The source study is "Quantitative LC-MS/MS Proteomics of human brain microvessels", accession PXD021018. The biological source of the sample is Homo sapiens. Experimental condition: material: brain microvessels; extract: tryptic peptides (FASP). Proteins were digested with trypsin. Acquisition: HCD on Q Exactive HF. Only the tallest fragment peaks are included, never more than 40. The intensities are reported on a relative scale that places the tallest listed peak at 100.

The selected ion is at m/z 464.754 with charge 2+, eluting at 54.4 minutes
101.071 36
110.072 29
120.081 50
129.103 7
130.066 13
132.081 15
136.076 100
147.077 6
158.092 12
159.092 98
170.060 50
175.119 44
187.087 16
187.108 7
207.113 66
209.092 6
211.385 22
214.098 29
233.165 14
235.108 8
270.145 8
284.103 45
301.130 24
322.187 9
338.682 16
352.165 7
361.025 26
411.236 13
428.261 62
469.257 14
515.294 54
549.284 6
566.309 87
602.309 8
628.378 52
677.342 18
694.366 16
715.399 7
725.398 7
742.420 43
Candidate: WNLSPVGR
P(correct): 0.99
Modified residues: none | Chemical formula: C42H65N13O11 | Measured neutral mass: 927.493 Da | Stretches of unproven order: P5-G7
Interpreted peaks: 159.092 immonium W, 428.261 y4, 515.294 y5, 628.378 y6, 284.103 b2-17, 175.119 y1, 742.420 y7, 301.130 b2, 411.236 y4-17, 158.092 y1-17, 725.398 y7-17